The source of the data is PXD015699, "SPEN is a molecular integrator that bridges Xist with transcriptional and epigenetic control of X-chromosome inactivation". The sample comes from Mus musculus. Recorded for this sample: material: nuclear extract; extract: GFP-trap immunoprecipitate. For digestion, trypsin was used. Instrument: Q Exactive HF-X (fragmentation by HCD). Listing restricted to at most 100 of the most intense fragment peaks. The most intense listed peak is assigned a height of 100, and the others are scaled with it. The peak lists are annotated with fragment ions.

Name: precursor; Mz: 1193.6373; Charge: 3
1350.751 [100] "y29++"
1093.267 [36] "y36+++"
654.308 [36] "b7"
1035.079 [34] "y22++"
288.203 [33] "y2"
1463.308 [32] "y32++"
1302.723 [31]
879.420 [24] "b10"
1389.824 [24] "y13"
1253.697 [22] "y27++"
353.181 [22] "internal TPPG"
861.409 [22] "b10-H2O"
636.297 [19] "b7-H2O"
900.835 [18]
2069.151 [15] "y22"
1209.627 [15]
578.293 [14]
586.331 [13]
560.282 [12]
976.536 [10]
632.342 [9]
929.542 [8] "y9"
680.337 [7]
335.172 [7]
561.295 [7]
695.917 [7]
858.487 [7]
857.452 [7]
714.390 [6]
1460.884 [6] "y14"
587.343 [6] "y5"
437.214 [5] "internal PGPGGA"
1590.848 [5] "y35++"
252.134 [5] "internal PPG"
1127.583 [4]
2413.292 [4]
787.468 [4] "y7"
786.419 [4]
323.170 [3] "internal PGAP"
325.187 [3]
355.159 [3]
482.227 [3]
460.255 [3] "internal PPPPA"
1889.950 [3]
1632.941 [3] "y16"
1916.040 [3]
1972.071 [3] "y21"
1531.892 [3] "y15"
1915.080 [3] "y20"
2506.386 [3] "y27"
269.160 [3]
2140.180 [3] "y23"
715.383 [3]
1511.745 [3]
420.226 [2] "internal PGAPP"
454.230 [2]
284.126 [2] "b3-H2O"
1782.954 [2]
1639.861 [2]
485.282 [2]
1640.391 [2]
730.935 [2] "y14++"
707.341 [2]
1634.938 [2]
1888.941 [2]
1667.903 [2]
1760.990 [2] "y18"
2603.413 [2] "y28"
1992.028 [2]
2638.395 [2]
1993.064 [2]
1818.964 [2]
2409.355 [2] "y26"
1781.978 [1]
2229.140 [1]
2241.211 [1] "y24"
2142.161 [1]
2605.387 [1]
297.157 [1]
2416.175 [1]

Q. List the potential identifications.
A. EATPPGTPGAPPPPATAPGPGGATAAPHLLAASILADLR
Probability correct: 0.99